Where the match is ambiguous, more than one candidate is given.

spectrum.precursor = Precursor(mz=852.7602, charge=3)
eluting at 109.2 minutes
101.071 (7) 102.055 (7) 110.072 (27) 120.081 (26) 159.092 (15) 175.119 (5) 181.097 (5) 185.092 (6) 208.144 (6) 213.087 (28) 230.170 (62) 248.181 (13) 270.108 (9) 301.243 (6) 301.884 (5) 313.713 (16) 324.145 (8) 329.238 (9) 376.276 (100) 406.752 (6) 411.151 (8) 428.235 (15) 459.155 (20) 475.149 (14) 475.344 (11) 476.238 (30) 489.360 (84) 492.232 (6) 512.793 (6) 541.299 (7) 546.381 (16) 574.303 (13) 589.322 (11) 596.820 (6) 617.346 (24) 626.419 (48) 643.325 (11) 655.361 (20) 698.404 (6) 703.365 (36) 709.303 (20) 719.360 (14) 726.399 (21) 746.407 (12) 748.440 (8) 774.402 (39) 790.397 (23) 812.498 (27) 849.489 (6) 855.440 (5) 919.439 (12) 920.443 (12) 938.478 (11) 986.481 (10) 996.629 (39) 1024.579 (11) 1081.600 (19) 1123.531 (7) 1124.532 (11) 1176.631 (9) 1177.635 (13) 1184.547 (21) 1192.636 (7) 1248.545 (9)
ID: (tmt)-MDINAPDM(ox)DVQGPDWHLK(tmt)
Estimated confidence: near certain, 99%
Calculated monoisotopic mass: 2555.2554 Da | Share of listed intensity explained: 60% | Bond coverage: 12 of 17 | Measured neutral mass: 2555.259 Da
Assignments:
immonium Q	101.071
immonium H	110.072
immonium W	159.092
int. PD-CO	185.092
int. PD	213.087
cleaved tag	230.170
int. GPD	270.108
y3 2+	313.713
int. WH	324.145
y1	376.276
y4 2+	406.752
int. PDM(ox)D	475.149
b2	476.238
y2	489.360
y6 2+	512.793
y7 2+	541.299
b3	589.322
y8-NH3 2+	596.820
y3	626.419
b4	703.365
a5	746.407
b5	774.402
y4	812.498
b7	986.481
y6	1024.579
y7	1081.600
b9-CH4SO	1184.547
y8-NH3	1192.636
b9	1248.545

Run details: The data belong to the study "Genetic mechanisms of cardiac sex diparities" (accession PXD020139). Sample: Mus musculus. Conditions of this sample: material: heart; mixed conditions: sexes and strains or genotypes in one TMT set; fraction: 3. Digested with trypsin. Run on Q Exactive HF, fragmented with HCD.